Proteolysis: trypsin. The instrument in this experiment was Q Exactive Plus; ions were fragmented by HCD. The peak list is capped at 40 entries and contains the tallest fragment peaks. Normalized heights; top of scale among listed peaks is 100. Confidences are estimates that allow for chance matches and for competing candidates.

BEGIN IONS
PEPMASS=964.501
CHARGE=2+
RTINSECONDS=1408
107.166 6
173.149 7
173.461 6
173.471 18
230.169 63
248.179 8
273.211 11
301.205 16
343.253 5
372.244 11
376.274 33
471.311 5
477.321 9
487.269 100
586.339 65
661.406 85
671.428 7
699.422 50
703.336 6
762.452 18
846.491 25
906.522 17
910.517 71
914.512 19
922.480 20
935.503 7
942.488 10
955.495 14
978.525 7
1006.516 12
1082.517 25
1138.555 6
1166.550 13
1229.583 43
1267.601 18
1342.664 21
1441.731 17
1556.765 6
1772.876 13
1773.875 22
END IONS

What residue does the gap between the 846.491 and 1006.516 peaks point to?
A gap of 160.025 fits cysteine (C) with carbamidomethylation, residue mass 160.031.

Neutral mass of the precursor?
1926.987 Da. Working: subtract the proton mass 1.00728 from the m/z, then multiply by 2.

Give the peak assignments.
y(1) +K(+229.16) 376.27
y(2) +T 477.32
y(4) +PS 661.41
y(5) +T 762.45
y(6) +C(+57.02) 922.48
y(7) +C(+57.02) 1082.52
y(8) +F 1229.58
y(9) +I 1342.66
y(10) +V 1441.73
y(11) +D 1556.77
b(1) +(+229.16)-A 301.21
b(2) +A 372.24
b(3) +D 487.27
b(4) +V 586.34
b(5) +I 699.42
b(6) +F 846.49
b(7) +C(+57.02) 1006.52
b(8) +C(+57.02) 1166.55
b(9) +T 1267.60
a(1) 273.21
a(5) 671.43
a(7) 978.53
a(8) 1138.56
parent-H2O++ 955.50
tag ion 230.17

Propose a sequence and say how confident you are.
{"(+229.16)-AADVIFC(+57.02)C(+57.02)TPSTK(+229.16)": "99%"}

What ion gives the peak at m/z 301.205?
At m/z 301.205: b(1), corresponding to the first residue (A), charge 1+.

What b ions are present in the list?
b1, b2, b3, b4, b5, b6, b7, b8 and b9.